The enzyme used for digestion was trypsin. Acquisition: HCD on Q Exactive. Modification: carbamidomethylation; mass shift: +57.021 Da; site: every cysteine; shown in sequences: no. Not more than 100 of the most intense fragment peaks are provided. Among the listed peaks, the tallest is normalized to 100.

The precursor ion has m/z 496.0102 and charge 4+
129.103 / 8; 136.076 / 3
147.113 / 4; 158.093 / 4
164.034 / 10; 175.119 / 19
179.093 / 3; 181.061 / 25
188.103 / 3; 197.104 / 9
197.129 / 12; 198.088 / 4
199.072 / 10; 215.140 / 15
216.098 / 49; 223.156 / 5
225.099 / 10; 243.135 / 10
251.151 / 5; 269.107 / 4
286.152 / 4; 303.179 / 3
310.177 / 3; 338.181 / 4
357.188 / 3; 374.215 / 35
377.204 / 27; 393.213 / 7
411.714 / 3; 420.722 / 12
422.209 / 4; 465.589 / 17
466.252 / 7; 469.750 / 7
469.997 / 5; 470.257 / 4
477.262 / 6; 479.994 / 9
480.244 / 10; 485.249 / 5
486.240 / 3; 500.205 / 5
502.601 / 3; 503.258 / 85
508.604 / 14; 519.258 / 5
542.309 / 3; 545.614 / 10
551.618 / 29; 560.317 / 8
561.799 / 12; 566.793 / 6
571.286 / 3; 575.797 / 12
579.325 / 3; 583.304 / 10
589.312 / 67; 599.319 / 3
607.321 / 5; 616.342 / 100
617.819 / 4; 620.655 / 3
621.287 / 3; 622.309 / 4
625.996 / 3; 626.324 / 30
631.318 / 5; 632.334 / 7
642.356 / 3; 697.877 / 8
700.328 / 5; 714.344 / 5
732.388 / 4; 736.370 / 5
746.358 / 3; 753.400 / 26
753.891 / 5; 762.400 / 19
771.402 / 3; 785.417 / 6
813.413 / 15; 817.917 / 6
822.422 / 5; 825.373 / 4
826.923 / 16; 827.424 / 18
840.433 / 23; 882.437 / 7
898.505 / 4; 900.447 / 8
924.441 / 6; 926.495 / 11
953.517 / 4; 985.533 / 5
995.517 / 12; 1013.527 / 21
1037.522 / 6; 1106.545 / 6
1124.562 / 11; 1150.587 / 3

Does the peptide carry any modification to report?
Yes, it has deamidation on Q14.

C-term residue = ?
R = arginine.

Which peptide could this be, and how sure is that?
SQLEEGREVLSHLQ[Deamidated]AQR [99%]

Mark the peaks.
158.09: y1-NH3, 175.12: y1, 188.10: a2, 197.10: SH-CO internal, 198.09: b2-H2O, 199.07: b2-NH3, 215.14: LE-CO internal, 216.10: b2, 223.16: HL-CO internal, 225.10: SH internal, 243.14: LE internal, 251.15: HL internal, 286.15: y2-NH3, 303.18: y2, 338.18: LSH internal, 357.19: y3-NH3, 374.22: y3, 377.20: y6 2+, 411.71: y7-H2O 2+, 420.72: y7 2+, 465.59: y12 3+, 477.26: y8 2+, 485.25: y4-H2O, 503.26: y4, 508.60: y13 3+, 551.62: y14 3+, 589.31: y15 3+, 599.32: y5-NH3, 616.34: y5, 697.88: y12 2+, 736.37: y6-NH3, 753.40: y6, 753.89: y13-NH3 2+, 762.40: y13 2+, 817.92: y14-H2O 2+, 822.42: y7-H2O, 826.92: y14 2+, 827.42: y14 2+ isotope, 840.43: y7, 953.52: y8, 1124.56: b10-NH3

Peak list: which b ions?
b2.

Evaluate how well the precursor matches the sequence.
The expected m/z is 496.0079, making the error +4.7 ppm.